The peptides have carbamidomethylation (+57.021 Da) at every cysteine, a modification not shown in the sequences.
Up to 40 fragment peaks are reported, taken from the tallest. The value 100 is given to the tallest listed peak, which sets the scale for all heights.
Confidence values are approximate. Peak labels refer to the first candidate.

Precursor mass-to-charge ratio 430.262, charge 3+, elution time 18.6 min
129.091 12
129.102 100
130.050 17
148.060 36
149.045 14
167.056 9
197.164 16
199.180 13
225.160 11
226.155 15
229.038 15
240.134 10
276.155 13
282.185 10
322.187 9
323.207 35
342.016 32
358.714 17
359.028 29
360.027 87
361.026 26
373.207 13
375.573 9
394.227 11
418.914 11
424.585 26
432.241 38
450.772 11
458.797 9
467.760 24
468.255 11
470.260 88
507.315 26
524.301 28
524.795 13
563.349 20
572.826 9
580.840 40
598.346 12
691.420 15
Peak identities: y1-H2O = 130.050, y1 = 148.060, b2-NH3 = 225.160, KP internal = 226.155, y2 = 276.155, b5++ = 282.185, LAH internal = 322.187, KPP internal = 323.207, y3 = 373.207, precursor-NH3+++ = 424.585, y7++ = 432.241, b8++ = 458.797, y8++ = 467.760, y4 = 470.260, b9++ = 507.315, y9++ = 524.301, y10++ = 580.840, y5 = 598.346, b6 = 691.420
Candidates, best first:
1) KLLAHQKPPKE 0.99
Elemental formula: C59H101N17O15 | Explained intensity: 49% | Source protein: ATP-dependent 6-phosphofructokinase, liver type (PFKL, P17858) | Taxon: Homo sapiens | Precursor neutral mass: 1287.764 Da

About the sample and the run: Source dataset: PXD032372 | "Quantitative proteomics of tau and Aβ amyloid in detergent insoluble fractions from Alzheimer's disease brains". Organism(s): Homo sapiens. Sample conditions: material: frontal cortex; clinical group: Alzheimer's disease. Digestion: Lys-N. Note that the data were acquired on Orbitrap Eclipse with HCD fragmentation.